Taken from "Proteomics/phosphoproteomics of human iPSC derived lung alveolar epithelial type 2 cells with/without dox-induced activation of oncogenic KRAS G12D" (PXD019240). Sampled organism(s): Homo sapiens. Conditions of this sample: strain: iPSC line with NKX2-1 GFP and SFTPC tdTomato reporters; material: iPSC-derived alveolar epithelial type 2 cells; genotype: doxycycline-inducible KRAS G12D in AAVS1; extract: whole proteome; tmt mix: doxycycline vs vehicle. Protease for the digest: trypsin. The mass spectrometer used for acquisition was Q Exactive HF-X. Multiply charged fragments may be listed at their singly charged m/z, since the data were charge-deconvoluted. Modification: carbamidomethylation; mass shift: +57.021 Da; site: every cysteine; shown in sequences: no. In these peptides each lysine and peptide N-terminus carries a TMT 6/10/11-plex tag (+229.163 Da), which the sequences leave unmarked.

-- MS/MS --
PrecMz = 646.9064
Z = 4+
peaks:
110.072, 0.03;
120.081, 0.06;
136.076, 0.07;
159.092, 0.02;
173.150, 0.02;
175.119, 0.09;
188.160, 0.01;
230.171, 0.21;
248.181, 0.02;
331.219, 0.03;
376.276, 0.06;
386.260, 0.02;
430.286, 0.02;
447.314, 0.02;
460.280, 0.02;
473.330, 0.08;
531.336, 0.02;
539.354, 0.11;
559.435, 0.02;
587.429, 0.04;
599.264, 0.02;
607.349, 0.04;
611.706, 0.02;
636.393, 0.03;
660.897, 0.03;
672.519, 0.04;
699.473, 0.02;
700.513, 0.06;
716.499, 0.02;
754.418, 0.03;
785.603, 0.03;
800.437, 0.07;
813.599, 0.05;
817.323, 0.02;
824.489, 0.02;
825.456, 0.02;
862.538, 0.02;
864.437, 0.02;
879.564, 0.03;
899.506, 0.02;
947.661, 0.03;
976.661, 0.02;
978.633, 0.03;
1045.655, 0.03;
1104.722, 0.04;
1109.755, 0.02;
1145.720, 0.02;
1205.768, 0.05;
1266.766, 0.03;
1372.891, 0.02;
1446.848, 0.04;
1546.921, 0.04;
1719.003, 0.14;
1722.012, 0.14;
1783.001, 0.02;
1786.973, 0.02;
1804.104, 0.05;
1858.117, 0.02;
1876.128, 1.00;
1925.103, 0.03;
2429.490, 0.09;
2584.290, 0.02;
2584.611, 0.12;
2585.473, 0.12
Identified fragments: y1 +K (376.276), y2 +P (473.330), y3 +Y (636.393), y6 +SWK (1266.766), b1 +K (587.429), b2 +L (700.513), b3 +I (813.599), b4 +Y (976.661), b5 +Q (1104.722), b6 +T (1205.768), a1 (559.435), a2 (672.519), a3 (785.603), precursor (2584.611), immonium Y (136.076), immonium W (159.092), whole tag (230.171)
Top candidate: KLIYQTLSWKYPK 0.99
Modifications: only the fixed ones
Formula: C114[13C]16H206N22[15N]4O27
Precursor error: +0.0 ppm
Backbone bonds with an ion: 10 of 12
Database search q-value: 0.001
Taxon: Homo sapiens
Observed mass: 2583.596 Da
Residues the ladder does not order: S8-K10